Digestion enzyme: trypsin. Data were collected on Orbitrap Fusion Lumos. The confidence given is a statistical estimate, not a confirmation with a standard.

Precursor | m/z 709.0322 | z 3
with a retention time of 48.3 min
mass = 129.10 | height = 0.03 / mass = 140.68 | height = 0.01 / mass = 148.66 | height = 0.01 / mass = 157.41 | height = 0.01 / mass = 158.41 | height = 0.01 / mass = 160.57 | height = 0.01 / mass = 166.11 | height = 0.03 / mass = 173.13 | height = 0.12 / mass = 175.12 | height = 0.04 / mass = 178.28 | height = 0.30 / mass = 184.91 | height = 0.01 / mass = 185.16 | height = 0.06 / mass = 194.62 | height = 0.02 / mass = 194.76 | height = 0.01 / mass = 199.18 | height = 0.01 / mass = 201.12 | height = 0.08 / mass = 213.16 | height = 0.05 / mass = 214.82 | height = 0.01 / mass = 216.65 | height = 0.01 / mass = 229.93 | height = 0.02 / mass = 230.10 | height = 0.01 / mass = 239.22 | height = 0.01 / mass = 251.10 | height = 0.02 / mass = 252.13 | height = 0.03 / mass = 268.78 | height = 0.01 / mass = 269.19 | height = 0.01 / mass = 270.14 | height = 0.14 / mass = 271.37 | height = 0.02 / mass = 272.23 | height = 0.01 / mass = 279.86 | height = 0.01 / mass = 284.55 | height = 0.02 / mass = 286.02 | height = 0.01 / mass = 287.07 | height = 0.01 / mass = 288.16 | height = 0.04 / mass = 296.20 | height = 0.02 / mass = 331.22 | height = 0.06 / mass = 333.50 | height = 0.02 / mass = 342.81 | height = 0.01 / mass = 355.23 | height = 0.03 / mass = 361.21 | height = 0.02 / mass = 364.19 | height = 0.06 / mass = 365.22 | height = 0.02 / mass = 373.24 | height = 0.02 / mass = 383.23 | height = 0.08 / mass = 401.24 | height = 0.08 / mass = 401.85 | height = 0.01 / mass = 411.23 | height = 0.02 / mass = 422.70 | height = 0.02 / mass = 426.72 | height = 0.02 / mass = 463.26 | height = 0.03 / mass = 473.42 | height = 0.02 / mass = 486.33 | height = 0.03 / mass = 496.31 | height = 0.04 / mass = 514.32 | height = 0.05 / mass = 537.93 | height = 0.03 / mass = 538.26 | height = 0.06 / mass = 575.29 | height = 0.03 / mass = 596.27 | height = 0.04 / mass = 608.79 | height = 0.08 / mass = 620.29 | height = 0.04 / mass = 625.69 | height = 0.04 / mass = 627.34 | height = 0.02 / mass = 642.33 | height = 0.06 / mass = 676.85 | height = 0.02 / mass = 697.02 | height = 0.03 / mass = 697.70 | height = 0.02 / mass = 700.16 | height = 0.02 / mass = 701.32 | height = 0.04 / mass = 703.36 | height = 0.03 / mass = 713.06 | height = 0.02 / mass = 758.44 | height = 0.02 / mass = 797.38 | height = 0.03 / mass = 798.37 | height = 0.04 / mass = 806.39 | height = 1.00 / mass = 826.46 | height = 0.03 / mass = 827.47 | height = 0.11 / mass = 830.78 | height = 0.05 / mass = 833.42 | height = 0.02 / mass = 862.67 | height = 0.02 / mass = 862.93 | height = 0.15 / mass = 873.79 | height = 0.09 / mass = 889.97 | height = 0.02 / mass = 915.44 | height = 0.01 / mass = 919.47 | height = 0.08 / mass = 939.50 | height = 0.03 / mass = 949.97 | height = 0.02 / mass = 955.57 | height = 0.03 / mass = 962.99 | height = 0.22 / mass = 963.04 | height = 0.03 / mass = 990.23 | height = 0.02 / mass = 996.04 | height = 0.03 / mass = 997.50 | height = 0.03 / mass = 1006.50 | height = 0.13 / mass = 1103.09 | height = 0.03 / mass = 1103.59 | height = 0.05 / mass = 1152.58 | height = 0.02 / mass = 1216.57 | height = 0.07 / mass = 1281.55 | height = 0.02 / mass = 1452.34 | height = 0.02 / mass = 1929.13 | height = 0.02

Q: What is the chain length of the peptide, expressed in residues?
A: 18 residues.

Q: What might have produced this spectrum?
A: LSSLLPLYHWAGPDEDRR
P(correct): 99%
Lower-ranked matches: none found

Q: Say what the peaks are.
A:
y(2)²⁺ 166.11
a(2) 173.13
y(1) 175.12
b(2) 201.12
b(3)-H2O 270.14
b(3) 288.16
y(2) 331.22
a(4) 373.24
b(4)-H2O 383.23
b(4) 401.24
y(7)²⁺ 422.70
a(5) 486.33
b(5)-H2O 496.31
b(5) 514.32
y(4) 575.29
y(16)³⁺ 642.33
y(11)²⁺ 701.32
prec-NH3³⁺ 703.36
y(13)-H2O²⁺ 797.38
y(13)²⁺ 806.39
y(14)²⁺ 862.93
y(15)²⁺ 919.47
y(16)²⁺ 962.99
y(17)-H2O²⁺ 997.50
y(17)²⁺ 1006.50